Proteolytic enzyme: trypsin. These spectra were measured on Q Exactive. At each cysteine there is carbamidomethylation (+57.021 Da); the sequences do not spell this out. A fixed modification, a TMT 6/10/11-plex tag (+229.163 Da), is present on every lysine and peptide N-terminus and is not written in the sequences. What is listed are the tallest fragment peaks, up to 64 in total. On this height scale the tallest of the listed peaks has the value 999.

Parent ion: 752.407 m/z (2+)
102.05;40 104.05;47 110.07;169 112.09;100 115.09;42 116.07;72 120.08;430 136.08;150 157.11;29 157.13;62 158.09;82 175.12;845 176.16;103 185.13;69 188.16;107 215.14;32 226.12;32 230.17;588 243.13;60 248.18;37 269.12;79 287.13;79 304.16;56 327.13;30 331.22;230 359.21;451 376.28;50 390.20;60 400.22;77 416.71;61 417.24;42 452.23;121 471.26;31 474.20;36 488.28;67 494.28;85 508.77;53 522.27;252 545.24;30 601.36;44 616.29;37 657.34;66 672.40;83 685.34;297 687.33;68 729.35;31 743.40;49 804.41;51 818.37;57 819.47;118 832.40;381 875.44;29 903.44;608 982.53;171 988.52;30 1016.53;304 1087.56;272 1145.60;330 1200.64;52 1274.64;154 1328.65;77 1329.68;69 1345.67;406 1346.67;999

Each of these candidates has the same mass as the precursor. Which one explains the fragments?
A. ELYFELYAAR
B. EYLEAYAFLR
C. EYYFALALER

Candidate C.

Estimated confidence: almost certain, 99%
Interpreted peaks:
175.12  y1
304.16  y2
417.24  y3
488.28  y4
601.36  y5
672.40  y6
819.47  y7
982.53  y8
1145.60  y9
359.21  b1
522.27  b2
685.34  b3
832.40  b4
903.44  b5
1016.53  b6
1087.56  b7
1200.64  b8
1329.68  b9
157.11  y1-H2O
158.09  y1-NH3
287.13  y2-NH3
400.22  y3-NH3
471.26  y4-NH3
331.22  a1
494.28  a2
657.34  a3
804.41  a4
988.52  a6
743.40  p-H2O^2
157.13  internal AL-CO
185.13  internal AL
215.14  internal LE-CO
243.13  internal LE
327.13  internal YY
474.20  internal YYF
545.24  internal YYFA
102.05  immonium E
112.09  immonium R-NH3
120.08  immonium F
136.08  immonium Y
230.17  cleaved tag